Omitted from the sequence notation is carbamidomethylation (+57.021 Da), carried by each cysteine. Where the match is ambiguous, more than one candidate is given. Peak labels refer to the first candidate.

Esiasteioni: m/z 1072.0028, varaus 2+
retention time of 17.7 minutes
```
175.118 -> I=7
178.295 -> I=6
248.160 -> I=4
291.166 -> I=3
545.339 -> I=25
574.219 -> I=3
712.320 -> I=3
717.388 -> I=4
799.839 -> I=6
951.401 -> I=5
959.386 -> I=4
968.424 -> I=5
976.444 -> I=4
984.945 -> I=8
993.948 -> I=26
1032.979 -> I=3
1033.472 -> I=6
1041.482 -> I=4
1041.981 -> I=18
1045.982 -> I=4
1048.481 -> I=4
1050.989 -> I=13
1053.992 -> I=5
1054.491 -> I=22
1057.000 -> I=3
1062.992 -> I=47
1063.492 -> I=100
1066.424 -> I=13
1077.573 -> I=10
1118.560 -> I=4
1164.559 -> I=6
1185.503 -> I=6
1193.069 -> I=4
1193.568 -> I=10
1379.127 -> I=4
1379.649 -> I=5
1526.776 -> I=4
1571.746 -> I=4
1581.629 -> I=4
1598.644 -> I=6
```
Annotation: 175.118 y(1)+ +R | 545.339 y(5)+ | 717.388 y(7)+ +GD | 1077.573 y(10)+ +FGR | 951.401 b(9)+ | 1066.424 b(10)+ +D | 1598.644 b(15)+ | 799.839 b(15)++ | 984.945 b(19)++ | 1581.629 b(15)-NH3+ | 976.444 b(19)-NH3++ | 1062.992 prec-H2O++ | 1063.492 prec-NH3++
Best hit: GAMTSSMERDFGRGDIGLSR (confidence 0.90)
Modifications: none
Precursor mass error: -1.7 ppm
Bond coverage: 5 of 19
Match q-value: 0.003
Protein match: Myelin expression factor 2 (Myef2, Q8C854)

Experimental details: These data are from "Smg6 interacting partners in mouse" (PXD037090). Sampled organism(s): Mus musculus. Sample conditions: material: chromatoid body from testis; genotype: control (Smg6 floxed, Ngn3-Cre negative); extract: DDX4 immunoprecipitation (chromatoid body isolation). Enzyme used for proteolysis: trypsin. Instrument: LTQ Orbitrap Elite (fragmentation by HCD).